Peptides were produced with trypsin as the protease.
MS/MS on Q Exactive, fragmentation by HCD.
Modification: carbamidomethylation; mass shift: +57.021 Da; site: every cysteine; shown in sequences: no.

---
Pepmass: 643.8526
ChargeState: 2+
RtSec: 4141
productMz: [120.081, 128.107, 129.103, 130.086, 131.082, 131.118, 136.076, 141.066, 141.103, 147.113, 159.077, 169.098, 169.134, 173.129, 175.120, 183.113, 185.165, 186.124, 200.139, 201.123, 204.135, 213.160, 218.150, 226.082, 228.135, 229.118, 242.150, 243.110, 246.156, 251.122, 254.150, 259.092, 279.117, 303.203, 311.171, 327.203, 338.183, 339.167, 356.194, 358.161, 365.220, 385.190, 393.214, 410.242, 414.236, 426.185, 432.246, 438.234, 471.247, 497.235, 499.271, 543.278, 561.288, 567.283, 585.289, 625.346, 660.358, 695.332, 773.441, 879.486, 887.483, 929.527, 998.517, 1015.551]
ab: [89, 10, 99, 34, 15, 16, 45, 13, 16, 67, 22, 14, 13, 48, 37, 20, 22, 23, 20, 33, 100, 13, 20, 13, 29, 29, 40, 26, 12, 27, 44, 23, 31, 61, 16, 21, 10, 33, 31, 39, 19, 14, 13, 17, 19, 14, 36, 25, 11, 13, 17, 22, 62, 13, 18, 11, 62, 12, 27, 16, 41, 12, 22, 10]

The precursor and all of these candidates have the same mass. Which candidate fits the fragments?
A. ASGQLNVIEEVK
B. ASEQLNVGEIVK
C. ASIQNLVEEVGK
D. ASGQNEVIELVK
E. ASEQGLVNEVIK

ASIQNLVEEVGK, option C. Series b and y, matched ions: 2 for A, 2 for B, 10 for C, 2 for D and 2 for E.

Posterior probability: 0.99
Assignments: y(2) 204.14; y(1)-H2O 129.10; y(1) 147.11; y(6) 660.36; y(5) 561.29; y(3) 303.20; b(3)-H2O 254.15; y(8) 887.48; internal VEE 358.16; y(4) 432.25; y(1)-NH3 130.09; internal IQN 356.19; y(7) 773.44; y(2)-H2O 186.12; y(9)-NH3 998.52; y(5)-H2O 543.28; b(2) 159.08; internal NLV 327.20; y(4)-H2O 414.24; y(9)-H2O²⁺ 499.27; a(2) 131.08; b(5)-NH3 497.24; b(2)-H2O 141.07; internal LVEE 471.25; y(9) 1015.55